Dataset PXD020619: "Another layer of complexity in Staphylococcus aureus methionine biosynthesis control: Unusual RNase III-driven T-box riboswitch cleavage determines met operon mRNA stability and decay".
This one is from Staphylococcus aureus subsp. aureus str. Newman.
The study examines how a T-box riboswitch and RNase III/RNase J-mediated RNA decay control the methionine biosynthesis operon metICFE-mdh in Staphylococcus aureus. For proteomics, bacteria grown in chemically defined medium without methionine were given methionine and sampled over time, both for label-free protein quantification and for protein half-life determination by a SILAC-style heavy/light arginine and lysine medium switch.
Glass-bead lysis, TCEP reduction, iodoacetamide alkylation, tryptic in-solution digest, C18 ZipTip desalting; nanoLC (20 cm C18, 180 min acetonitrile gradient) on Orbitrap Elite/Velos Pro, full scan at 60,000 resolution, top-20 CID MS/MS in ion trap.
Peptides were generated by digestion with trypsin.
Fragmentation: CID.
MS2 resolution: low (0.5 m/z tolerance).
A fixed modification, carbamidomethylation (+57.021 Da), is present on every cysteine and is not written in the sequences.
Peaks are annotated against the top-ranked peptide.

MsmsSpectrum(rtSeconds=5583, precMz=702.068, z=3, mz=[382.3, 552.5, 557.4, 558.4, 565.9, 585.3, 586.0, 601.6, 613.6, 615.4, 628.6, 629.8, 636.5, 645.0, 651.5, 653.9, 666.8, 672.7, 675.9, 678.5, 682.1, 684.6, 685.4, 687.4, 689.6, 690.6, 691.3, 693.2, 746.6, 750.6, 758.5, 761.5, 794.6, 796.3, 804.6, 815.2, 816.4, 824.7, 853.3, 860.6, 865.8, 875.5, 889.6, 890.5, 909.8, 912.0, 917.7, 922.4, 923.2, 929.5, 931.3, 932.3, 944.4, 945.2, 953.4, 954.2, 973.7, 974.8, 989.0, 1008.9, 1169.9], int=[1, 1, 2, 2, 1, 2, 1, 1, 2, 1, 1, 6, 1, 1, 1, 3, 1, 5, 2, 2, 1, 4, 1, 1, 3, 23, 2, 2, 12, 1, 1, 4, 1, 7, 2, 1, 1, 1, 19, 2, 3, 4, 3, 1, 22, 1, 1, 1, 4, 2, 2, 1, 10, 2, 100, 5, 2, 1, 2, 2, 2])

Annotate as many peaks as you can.
m/z 761.5: y7
m/z 653.9: y12^2
m/z 689.6: y13^2
m/z 746.6: y14^2
m/z 796.3: y15^2
m/z 853.3: y16^2
m/z 909.8: y17^2
m/z 953.4: y18^2
m/z 944.4: y18-H2O^2 or y18-NH3^2

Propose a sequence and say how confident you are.
AQSLNVNAHPVIVGPITFVK
Posterior probability: 99%

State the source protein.
5-methyltetrahydropteroyltriglutamate--homocysteine methyltransferase (metE, A6QE38), residues 144 to 163.